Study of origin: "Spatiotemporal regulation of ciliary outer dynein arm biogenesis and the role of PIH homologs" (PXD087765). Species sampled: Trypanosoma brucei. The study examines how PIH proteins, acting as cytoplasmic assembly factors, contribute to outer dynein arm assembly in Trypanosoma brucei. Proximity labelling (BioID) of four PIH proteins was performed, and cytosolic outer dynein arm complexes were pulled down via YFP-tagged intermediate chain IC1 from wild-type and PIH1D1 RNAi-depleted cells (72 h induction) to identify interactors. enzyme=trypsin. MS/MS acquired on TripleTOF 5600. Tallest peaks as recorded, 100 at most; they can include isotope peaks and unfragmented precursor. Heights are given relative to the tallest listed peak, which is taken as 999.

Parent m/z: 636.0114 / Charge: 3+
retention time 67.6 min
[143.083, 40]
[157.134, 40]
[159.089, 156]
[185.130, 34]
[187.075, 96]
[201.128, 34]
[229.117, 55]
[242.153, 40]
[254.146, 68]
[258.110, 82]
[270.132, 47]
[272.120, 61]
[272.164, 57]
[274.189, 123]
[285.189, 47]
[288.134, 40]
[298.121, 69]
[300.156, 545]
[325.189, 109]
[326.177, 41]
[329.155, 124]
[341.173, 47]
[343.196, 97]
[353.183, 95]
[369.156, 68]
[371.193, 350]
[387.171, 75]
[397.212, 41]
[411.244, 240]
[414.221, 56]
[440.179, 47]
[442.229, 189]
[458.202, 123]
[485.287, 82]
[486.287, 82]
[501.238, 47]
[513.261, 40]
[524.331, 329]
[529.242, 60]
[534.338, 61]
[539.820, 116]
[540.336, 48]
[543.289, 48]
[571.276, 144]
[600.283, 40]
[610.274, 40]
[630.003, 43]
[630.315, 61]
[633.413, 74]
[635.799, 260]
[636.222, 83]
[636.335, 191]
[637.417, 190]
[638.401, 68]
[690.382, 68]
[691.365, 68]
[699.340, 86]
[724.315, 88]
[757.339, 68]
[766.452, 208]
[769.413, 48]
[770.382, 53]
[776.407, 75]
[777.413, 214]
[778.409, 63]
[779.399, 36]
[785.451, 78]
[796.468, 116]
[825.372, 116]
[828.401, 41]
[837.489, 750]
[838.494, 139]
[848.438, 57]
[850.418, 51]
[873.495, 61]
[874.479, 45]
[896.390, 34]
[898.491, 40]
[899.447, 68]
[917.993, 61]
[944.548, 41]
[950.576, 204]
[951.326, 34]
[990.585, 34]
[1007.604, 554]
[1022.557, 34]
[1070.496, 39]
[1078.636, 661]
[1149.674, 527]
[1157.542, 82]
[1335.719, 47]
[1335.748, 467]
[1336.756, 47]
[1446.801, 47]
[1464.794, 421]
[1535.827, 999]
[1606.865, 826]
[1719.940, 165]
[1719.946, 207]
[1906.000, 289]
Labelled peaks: 143.083 int. AA; 157.134 int. LA-CO; 159.089 immonium W; 185.130 int. LA; 187.075 b(2); 229.117 int. DL; 242.153 int. AGL; 272.120 int. AAE; 272.164 a(3); 274.189 y(2); 300.156 b(3); 329.155 int. WAA; 343.196 a(4); 353.183 b(4)-H2O; 369.156 int. AEW-H2O; 371.193 b(4); 387.171 int. AEW; 411.244 y(3); 442.229 b(5); 458.202 int. AAEW; 524.331 y(4); 539.820 y(10)++; 571.276 b(6); 630.003 precursor-H2O+++; 757.339 b(7); 766.452 y(6); 828.401 b(8); 837.489 y(7); 838.494 y(7) 13C; 917.993 y(17)++; 950.576 y(8); 990.585 y(9)-NH3; 1007.604 y(9); 1078.636 y(10); 1149.674 y(11); 1335.748 y(12); 1336.756 y(12) 13C; 1446.801 y(13)-H2O; 1464.794 y(13); 1535.827 y(14); 1606.865 y(15); 1719.946 y(16); 1906.000 precursor
Candidate: ADLAAEWAAGLAELLHVR [0.99]
Modified residues: none
Chemical formula: C86H136N24O25
Theoretical neutral mass: 1905.0108 Da
Precursor mass error: +0.8 ppm
Explained intensity: 70%
Bonds covered: 15 of 17
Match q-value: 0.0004
Organism: Trypanosoma brucei
Order not fixed by the main ion series: E13-L14, V17-R18